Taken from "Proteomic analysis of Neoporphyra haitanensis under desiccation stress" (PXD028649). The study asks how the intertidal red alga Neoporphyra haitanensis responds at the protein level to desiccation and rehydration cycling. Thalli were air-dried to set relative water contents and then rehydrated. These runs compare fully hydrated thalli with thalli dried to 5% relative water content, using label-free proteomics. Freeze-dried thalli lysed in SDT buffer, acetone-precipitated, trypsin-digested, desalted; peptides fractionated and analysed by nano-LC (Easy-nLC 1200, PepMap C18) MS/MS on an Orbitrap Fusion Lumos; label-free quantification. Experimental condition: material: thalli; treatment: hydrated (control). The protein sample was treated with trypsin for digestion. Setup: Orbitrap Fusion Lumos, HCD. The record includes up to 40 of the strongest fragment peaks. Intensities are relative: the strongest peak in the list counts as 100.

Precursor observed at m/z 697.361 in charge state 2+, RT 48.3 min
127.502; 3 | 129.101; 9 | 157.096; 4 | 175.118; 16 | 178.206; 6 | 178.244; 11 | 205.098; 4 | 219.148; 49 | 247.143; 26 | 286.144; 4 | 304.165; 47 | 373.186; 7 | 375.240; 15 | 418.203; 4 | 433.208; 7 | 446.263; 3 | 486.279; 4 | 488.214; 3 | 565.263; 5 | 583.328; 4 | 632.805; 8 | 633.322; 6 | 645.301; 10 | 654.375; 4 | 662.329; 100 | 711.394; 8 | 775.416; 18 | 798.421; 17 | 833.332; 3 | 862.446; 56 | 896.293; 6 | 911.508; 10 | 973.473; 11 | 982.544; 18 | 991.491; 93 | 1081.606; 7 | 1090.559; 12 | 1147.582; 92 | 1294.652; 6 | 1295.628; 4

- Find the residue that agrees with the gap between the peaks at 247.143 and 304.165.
  A gap of 57.022 fits glycine (G), residue mass 57.021.

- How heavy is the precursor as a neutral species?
  The expression (m/z − 1.00728) × 2 evaluates to 1392.707 Da.

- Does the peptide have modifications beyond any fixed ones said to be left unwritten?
  No modification to report.

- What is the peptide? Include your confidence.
  VFGVESLPFQDR
Confidence: high

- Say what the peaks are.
  y1+	175.12
y3+	418.20
y5+	662.33
y6+	775.42
y7+	862.45
y8+	991.49
y9+	1090.56
y10+	1147.58
y11+	1294.65
b2+	247.14
b3+	304.17
y5-NH3+	645.30
y8-H2O+	973.47
a2+	219.15
internal FG	205.10
internal PFQ	373.19
internal FGVE	433.21
internal PFQD	488.21

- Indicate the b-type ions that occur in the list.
  b2 and b3.

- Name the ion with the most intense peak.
  mz=662.329; ion=y5+; description=the last 5 residues (PFQDR), charge 1+

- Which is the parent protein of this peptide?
  Uncharacterized protein (I4F81_006962, A0ACC3C373, Pyropia yezoensis), residues 268 to 279.

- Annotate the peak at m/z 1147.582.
  The peak at m/z 1147.582 is assigned to y10+, which represents the last 10 residues (GVESLPFQDR), charge 1+.